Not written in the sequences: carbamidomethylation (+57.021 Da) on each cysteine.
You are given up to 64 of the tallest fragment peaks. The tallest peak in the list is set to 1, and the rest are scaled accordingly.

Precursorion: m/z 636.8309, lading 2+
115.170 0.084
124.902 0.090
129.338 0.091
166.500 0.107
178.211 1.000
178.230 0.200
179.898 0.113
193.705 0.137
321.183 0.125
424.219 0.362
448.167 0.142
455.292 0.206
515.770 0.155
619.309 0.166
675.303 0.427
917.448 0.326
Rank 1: EILK(+114.04)EQENR - 90%
Modified residues: a diglycine remnant of ubiquitin on K4 | Formula: C52H89N17O20 | Calculated monoisotopic mass: 1271.6470 Da | Precursor mass error: +0.2 ppm | Explained intensity: 24% | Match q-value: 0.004 | Source protein: Parkinson disease protein 7 (PARK7, Q99497) | Protein positions: 90-98 | Taxon: Homo sapiens | Observed mass: 1271.647 Da | Residues the ladder does not order: E1-I2, E5-R9
Identified fragments: y5 = 675.303 | y6 = 917.448 | y7 2+ = 515.770

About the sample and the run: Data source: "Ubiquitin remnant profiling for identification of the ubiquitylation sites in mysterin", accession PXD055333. Sample organism: Homo sapiens. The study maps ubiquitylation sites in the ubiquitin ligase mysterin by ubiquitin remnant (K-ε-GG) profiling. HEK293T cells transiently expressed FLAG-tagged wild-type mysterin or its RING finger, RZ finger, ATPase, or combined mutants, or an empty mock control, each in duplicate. Conditions of this sample: strain: HEK293T; material: cells; genotype: mysterin RING finger mutant (H4014N) overexpression; extract: K-ε-GG ubiquitin remnant peptide enrichment. The sample was digested using trypsin. Fragmentation by HCD; spectra measured on Orbitrap Fusion Lumos.